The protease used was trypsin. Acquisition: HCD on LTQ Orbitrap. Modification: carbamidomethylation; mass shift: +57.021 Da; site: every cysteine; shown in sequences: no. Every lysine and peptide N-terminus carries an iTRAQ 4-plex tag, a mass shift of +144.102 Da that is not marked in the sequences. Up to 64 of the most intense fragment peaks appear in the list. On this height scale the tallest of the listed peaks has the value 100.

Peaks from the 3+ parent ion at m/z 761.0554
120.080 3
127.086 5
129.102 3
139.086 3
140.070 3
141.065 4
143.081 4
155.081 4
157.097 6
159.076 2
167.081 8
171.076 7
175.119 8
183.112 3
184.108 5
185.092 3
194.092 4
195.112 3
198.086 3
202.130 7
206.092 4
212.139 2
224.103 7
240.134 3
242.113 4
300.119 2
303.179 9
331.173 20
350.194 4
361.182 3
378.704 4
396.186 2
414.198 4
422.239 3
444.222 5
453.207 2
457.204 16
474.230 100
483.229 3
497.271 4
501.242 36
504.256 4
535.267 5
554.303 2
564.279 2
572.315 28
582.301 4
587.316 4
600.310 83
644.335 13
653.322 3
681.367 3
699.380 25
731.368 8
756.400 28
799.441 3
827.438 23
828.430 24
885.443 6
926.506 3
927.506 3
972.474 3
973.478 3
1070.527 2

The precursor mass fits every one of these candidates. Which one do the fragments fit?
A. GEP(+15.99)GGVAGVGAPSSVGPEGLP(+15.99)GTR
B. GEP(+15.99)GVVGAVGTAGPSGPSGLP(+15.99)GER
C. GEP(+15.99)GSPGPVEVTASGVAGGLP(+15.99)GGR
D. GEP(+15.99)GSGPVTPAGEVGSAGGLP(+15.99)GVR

Candidate B.

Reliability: highly likely
What each peak is: internal GP-CO 127.086, internal GV-CO 129.102, internal GT-H2O 141.065, internal P(+15.99)G-CO 143.081, internal GP 155.081, internal GV 157.097, internal GT 159.076, internal PS-H2O 167.081, internal P(+15.99)G 171.076, y1 175.119, internal PS 185.092, b1 202.130, internal GPS-H2O 224.103, internal GPS 242.113, internal EP(+15.99)G 300.119, a2 303.179, b2 331.173, y3 361.182, b3 444.222, y4-NH3 457.204, y4 474.230, b4-H2O 483.229, internal P(+15.99)GVVGA 497.271, b4 501.242, y11++ 535.267, a5 572.315, b5-H2O 582.301, y5 587.316, b5 600.310, y6 644.335, b6-H2O 681.367, b6 699.380, y7 731.368, b7 756.400, a8 799.441, b8 827.438, y9 885.443, b9 926.506, b9 13C 927.506, y10 972.474, y10 13C 973.478